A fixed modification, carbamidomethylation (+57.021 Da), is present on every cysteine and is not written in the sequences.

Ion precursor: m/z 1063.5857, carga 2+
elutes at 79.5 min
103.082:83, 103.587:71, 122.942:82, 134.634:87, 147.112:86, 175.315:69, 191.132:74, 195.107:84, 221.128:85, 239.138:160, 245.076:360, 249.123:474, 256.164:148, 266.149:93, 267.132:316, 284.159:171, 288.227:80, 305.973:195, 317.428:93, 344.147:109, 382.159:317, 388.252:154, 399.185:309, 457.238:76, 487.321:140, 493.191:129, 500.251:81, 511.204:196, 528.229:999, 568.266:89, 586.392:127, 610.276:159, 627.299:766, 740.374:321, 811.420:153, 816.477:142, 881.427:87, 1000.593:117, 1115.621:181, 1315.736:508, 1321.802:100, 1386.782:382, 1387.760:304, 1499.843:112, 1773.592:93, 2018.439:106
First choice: (ac)-QLDEVLASIDALTEVVAAVK (prob. 70%)
Measured neutral mass: 2125.157 Da
Matched peaks: 528.229 = b4 | 627.299 = b5 | 1315.736 = y13 | 1386.782 = y14 | 245.076 = int DE | 740.374 = b6 | 382.159 = b3-NH3 | 267.132 = b2-NH3 | 399.185 = b3 | 511.204 = b4-NH3 | 1115.621 = y11 | 284.159 = b2 | 610.276 = b5-NH3 | 388.252 = y4 | 811.420 = b7 | 256.164 = a2 | 816.477 = y8 | 487.321 = y5 | 586.392 = y6 | 1000.593 = y10 | 1499.843 = y15 | 266.149 = b2-H2O | 881.427 = b8-NH3 | 147.112 = y1

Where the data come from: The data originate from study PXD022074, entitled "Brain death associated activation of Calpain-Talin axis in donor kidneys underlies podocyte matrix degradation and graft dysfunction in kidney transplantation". Species: Homo sapiens. Digestion of the proteins employed trypsin. Acquired on Q Exactive HF.